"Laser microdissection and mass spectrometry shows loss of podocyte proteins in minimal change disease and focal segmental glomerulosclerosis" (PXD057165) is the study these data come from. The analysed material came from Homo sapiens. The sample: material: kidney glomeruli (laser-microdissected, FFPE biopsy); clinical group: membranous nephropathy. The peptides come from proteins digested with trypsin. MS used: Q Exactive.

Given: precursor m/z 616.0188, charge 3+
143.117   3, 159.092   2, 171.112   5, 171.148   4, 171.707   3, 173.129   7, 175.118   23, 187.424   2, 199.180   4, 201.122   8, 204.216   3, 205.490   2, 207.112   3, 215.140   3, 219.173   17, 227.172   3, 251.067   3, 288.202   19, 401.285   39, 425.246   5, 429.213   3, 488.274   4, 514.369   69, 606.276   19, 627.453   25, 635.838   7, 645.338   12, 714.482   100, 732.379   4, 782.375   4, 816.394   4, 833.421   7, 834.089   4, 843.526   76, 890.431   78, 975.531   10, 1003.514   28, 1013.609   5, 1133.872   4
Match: LRYPDSTGLESLLLLR (confident)
Calculated monoisotopic mass: 1845.0360 Da
Mass error: -0.8 ppm
Explained intensity: 81%
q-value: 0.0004
Protein: ALS2 C-terminal-like protein (ALS2CL, Q60I27)
Protein positions: 75-90
Protein's organism: Homo sapiens
Measured neutral mass: 1845.035 Da
Labelled peaks: 143.117 = int(GL-CO); 171.112 = int(GL); 173.129 = int(SL-CO); 175.118 = y1; 201.122 = int(SL); 288.202 = y2; 401.285 = y3; 514.369 = y4; 627.453 = y5; 645.338 = b5; 714.482 = y6; 816.394 = b7-NH3; 833.421 = b7; 843.526 = y7; 890.431 = b8; 1003.514 = b9